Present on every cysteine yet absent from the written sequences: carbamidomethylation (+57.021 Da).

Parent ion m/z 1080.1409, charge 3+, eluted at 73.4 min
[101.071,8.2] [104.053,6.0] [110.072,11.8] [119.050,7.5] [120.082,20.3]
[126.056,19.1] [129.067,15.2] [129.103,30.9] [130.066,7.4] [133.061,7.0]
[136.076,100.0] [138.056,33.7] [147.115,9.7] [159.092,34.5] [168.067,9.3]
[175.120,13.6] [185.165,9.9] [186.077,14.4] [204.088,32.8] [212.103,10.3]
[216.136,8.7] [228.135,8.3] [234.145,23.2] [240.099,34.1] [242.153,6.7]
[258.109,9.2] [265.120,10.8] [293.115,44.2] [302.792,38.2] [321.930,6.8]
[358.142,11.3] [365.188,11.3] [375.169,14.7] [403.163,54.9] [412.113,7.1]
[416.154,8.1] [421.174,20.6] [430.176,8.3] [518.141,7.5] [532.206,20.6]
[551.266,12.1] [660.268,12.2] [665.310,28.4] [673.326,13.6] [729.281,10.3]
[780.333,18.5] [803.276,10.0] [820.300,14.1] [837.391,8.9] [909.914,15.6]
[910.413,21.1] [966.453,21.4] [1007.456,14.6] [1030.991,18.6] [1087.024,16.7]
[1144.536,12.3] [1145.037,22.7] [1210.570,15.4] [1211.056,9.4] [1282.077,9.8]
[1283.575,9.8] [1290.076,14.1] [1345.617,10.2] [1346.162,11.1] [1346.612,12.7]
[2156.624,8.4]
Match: (pyro)-QQYEQCMDLQLFYRDTEQVDNWMSK
ID confidence: high, 99%
Modified residues: cyclisation to pyroglutamate on the N-terminus
Elemental formula: C140H204N36O47S3
Calculated mass: 3237.3842 Da
Matched intensity: 64%
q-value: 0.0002
Precursor neutral mass: 3237.401 Da
Labelled peaks: 101.071 imm Q; 104.053 imm M; 120.082 imm F; 129.103 y1-H2O; 136.076 imm Y; 147.115 y1; 159.092 imm W; 212.103 a2; 216.136 y2-H2O; 228.135 internal QV; 234.145 y2; 240.099 b2; 242.153 internal LQ; 258.109 internal EQ; 265.120 internal YE-CO; 293.115 internal YE; 365.188 y3; 375.169 a3; 403.163 b3; 421.174 internal QYE; 532.206 b4; 551.266 y4; 660.268 b5; 665.310 y5; 780.333 y6; 803.276 b6-NH3; 820.300 b6; 909.914 y14++; 910.413 y14++ M+1; 966.453 y15++; 1007.456 y8; 1087.024 y17++; 1144.536 y18++; 1145.037 y18++ M+1; 1290.076 y20++

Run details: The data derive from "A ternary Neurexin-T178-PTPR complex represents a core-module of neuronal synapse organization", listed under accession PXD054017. Organisms in this study: Mus musculus and Rattus norvegicus. Proteolytic enzyme: trypsin. Acquired with HCD fragmentation.